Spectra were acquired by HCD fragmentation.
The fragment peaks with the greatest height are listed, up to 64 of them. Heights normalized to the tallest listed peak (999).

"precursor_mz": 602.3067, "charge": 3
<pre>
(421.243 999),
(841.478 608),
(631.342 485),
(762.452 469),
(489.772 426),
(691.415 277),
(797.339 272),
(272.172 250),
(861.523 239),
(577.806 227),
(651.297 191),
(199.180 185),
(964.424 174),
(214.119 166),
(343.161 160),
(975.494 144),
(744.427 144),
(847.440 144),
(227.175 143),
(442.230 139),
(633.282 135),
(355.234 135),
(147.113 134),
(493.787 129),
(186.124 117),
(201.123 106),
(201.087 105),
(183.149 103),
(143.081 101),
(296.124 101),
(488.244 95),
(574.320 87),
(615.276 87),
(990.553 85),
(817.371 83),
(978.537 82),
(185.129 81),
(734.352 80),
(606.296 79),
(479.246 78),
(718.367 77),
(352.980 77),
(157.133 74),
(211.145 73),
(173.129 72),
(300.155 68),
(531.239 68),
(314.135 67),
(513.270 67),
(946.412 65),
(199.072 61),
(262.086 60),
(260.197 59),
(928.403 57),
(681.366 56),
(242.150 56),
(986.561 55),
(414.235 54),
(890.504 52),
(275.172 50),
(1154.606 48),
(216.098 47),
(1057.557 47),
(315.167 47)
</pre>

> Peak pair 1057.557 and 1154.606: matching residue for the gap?
The gap is 97.049, which matches proline (P), residue mass 97.053.

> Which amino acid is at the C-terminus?
Lysine, K.

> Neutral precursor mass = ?
A neutral mass of 1803.898 Da follows from (m/z − 1.00728) × 3.

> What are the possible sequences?
* VTTEGYPSEPLGGLEQK, probability 99%

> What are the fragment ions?
y1	147.11
a2	173.13
int PL-CO	183.15
b2	201.12
int PL	211.15
y2	275.17
int PSE-H2O	296.12
int GLE	300.16
int PSE	314.14
y8^2	421.24
y5	574.32
y11^2	577.81
y6	631.34
b6-H2O	633.28
b6	651.30
y7	744.43
b8-H2O	817.37
y8	841.48
b9-H2O	946.41
b9	964.42
y10	1057.56
y11	1154.61

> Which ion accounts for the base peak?
Identity of m/z 421.243: y8^2 - the last 8 residues (PLGGLEQK), charge 2+.

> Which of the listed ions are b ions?
b2, b6 and b9.

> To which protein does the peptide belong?
Protein FAM234B (FAM234B, A2RU67), residues 77 to 93.